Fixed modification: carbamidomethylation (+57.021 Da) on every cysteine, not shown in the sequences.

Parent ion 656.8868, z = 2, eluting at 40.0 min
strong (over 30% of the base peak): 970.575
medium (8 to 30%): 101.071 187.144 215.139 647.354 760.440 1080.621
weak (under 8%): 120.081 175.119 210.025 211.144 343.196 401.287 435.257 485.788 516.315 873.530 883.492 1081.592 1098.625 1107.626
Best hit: TLQPLLMDILR
Match probability: 99%
Mods: none
Monoisotopic mass: 1311.7584 Da
Backbone bonds with an ion: 8 of 10
Protein: Coatomer subunit beta (ACA1_379260, L8GRY6)
Neutral mass: 1311.759 Da
Peak labels:
mz,ion
970.58,y8
1080.62,y9-H2O
187.14,a2
101.07,Q immonium
760.44,y6
647.35,y5
215.14,b2
1098.63,y9
873.53,y7
401.29,y3
516.32,y4
1081.59,y9-NH3
175.12,y1
343.20,b3
485.79,y8(2+)
211.14,PL internal

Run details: Sample organism: Acanthamoeba castellanii str. Neff. Sample conditions: strain: Neff; material: purified mature cyst walls. Protease for the digest: trypsin.